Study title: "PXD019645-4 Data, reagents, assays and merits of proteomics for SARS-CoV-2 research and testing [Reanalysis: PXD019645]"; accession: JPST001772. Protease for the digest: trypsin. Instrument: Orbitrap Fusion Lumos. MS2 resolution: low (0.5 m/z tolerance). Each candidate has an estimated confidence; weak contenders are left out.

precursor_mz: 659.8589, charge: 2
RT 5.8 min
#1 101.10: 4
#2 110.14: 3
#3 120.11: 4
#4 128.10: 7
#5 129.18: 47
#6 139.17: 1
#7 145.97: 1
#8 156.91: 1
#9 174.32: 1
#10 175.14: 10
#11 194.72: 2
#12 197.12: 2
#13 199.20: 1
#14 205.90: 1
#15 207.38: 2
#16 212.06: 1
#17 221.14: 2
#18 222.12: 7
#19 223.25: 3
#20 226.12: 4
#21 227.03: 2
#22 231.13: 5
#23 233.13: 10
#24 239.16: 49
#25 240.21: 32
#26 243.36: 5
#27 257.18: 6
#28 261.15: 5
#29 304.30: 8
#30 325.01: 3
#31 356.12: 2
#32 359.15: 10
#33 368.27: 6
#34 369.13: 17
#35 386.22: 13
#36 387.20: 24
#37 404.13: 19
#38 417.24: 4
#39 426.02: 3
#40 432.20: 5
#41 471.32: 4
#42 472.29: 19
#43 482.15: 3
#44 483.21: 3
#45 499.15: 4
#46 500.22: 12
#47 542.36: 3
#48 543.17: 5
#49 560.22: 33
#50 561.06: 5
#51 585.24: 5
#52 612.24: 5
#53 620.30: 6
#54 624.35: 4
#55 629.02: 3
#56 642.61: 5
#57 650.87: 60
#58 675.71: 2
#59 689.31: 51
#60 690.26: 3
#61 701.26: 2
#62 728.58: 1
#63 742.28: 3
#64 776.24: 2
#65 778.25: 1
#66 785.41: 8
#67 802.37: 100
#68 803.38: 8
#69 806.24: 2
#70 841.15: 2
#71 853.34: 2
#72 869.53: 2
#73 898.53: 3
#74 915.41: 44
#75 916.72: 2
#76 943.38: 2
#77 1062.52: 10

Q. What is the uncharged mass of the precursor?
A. Computed: 1317.703 Da. Method: (m/z − 1.00728) × 2.

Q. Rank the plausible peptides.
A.
1. QKFILEQQER (firm, 99%)

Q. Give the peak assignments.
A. 802.37 y6; 650.87 precursor-H2O^2+; 689.31 y5; 239.16 b2-H2O; 915.41 y7; 560.22 y4; 387.20 b3-NH3; 404.13 b3; 386.22 b3-H2O; 500.22 b4-NH3; 1062.52 y8; 175.14 y1; 304.30 y2; 785.41 y6-NH3; 803.38 y6 isotope; 257.18 b2; 543.17 y4-NH3; 432.20 y3; 561.06 y4 isotope; 120.11 imm. F; 101.10 a1; 898.53 y7-NH3; 690.26 y5 isotope; 742.28 b6-NH3; 869.53 b7-H2O

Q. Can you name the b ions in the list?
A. b2 and b3.